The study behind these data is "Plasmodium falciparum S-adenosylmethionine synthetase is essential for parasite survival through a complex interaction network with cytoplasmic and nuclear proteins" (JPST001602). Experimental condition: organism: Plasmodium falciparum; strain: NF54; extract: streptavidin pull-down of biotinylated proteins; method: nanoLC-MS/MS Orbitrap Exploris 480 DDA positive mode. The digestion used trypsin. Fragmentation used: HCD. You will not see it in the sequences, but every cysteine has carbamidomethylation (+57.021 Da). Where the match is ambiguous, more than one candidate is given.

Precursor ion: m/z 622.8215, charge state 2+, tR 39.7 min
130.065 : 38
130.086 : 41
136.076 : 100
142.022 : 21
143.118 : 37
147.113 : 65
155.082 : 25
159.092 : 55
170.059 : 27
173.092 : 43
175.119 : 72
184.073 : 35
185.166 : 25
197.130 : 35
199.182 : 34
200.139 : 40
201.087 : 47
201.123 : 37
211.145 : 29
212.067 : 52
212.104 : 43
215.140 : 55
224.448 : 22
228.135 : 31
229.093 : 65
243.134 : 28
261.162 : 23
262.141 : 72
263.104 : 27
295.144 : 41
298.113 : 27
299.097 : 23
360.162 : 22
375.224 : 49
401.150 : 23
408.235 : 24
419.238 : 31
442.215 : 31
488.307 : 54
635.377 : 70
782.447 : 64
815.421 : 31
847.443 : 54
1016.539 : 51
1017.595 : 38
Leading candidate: NNSFFFLIDK
Conf.: confident
Modifications: none
Monoisotopic mass: 1243.6237 Da
Precursor mass error: +3.8 ppm
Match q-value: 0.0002
Neutral mass: 1243.628 Da
Stretches of unproven order: S3-F4
Fragment annotation: 130.086 y1-NH3, 147.113 y1, 212.067 b2-NH3, 229.093 b2, 262.141 y2, 298.113 b3-H2O, 299.097 b3-NH3, 375.224 y3, 442.215 FFF internal, 488.307 y4, 635.377 y5, 782.447 y6, 1016.539 y8